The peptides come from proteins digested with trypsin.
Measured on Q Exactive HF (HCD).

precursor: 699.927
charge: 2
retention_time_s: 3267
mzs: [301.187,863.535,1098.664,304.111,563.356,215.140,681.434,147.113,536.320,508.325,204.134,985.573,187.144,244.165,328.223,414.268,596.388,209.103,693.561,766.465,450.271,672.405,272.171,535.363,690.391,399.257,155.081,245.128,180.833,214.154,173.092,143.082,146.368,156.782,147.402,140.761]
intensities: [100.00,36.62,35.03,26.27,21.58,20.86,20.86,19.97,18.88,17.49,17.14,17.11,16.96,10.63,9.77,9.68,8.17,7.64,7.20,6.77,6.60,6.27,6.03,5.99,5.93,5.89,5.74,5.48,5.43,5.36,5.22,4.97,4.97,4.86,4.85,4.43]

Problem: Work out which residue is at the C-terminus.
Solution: It is lysine (K).

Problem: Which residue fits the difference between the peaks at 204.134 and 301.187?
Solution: The gap comes to 97.053. The residue that fits is proline (P), residue mass 97.053.

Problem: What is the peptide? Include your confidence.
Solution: TLLAHPGPVVLPGK (high)

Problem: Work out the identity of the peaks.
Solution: 147.113: y1+ | 155.081: internal-PG | 187.144: a2+ | 204.134: y2+ | 209.103: internal-AH | 215.140: b2+ | 301.187: y3+ | 328.223: b3+ | 399.257: b4+ | 414.268: y4+ | 450.271: internal-PGPVV | 508.325: a5+ | 536.320: b5+ | 563.356: internal-PGPVVL | 690.391: b7+ | 863.535: y9+ | 985.573: b10+ | 1098.664: b11+